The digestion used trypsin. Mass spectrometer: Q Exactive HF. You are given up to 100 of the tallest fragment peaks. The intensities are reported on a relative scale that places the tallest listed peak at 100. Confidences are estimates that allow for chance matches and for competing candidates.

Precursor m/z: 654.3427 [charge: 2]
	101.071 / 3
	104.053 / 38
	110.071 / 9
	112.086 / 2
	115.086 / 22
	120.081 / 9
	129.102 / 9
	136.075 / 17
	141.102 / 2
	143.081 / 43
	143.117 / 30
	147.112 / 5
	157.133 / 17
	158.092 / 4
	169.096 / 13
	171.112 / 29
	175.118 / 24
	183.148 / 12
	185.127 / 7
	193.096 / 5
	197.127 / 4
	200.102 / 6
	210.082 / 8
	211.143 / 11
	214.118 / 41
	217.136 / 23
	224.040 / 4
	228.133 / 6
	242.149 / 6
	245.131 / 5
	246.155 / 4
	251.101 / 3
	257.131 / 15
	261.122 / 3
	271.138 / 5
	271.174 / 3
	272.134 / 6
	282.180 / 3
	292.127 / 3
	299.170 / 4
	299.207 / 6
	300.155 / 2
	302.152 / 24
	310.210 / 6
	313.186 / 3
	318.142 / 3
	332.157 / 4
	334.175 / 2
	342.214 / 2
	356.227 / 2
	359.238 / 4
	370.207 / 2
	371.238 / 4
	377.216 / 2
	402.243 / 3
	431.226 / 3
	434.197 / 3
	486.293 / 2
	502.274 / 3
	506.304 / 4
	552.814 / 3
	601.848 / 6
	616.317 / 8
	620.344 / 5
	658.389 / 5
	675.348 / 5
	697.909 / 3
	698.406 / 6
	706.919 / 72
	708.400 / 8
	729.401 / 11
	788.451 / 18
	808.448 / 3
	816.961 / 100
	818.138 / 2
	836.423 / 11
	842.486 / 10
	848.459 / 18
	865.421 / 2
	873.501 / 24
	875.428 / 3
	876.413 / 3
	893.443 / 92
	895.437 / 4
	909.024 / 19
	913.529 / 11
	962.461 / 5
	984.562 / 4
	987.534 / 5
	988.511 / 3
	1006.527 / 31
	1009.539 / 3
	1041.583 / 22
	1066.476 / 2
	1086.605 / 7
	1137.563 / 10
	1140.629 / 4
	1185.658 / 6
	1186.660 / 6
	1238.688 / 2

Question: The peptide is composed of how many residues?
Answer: 12 residues.

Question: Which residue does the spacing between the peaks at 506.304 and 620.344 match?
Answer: Gap: 114.040 | Match: asparagine (N) | Residue mass: 114.043

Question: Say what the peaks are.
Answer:
175.118: y1 +R
246.155: y2 +A
359.238: y3 +L
506.304: y4 +F
620.344: y5 +N
836.423: y7 +ES
893.443: y8 +G
1006.527: y9 +L
1137.563: y10 +M
171.112: b2 +GI
302.152: b3 +M
158.092: y1-NH3
342.214: y3-NH3
875.428: y8-H2O
876.413: y8-NH3
988.511: y9-H2O
143.117: a2
300.155: internal LGE
104.053: imm. M
112.086: imm. R-NH3
120.081: imm. F

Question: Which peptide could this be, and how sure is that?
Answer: GIMLGESNFLAR 99%

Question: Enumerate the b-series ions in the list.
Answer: b2 and b3.